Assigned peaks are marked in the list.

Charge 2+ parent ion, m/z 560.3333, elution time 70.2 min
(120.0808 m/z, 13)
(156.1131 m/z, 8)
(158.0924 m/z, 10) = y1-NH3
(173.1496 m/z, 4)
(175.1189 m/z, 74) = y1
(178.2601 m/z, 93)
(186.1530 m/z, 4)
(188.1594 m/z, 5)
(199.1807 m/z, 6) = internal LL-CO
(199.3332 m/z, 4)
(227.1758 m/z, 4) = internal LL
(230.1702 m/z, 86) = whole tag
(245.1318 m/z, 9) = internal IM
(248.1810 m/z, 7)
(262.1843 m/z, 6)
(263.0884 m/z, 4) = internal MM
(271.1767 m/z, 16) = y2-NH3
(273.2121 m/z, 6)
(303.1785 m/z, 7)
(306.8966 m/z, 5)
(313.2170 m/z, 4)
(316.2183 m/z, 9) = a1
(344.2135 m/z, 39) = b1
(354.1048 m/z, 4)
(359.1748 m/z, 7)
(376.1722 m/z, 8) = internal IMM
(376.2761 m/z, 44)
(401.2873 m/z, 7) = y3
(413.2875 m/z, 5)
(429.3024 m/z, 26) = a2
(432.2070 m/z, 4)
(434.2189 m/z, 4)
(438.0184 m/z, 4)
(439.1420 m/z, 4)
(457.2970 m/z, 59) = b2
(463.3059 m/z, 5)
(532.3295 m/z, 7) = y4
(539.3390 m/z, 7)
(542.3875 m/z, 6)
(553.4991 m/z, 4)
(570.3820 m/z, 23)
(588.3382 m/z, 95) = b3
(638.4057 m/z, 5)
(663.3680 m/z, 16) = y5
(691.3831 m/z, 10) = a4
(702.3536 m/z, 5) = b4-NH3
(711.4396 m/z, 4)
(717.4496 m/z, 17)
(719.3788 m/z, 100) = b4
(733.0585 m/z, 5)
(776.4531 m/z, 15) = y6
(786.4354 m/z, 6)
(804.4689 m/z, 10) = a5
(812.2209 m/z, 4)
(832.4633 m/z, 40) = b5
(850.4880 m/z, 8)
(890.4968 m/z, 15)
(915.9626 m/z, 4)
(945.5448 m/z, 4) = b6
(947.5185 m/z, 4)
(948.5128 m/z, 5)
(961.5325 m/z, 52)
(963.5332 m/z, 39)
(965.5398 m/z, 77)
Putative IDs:
1. (tmt)-NIMMLLR (prob. 99%)
Formula: C46[13C]4H91N12[15N]O11S2
Theoretical neutral mass: 1118.6507 Da
Precursor mass error: +1.2 ppm
Explained intensity: 56%
Bond coverage: 6 of 6
Order taken from the database: none
Probable second peptide in the scan: (tmt)-NILFVITK(tmt)PDVYK(tmt), charge 4, m/z 560.10; its peaks: 376.28 is y1, 539.34 is y2, 570.38 is b3, 638.41 is y3, 717.45 is b4, 850.49 is y5

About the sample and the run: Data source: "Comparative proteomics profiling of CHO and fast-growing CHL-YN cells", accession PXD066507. Source organism: Cricetulus griseus. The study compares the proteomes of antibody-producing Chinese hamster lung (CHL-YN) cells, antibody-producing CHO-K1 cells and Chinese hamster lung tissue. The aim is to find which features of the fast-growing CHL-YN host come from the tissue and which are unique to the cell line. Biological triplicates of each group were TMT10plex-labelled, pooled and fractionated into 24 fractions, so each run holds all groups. Sample details: tmt channels: CHO-K1-IgG cells, CHL-YN-IgG cells, lung tissue (triplicates); fraction: 23. The peptides come from proteins digested with trypsin. Acquisition: HCD on Orbitrap Fusion Lumos.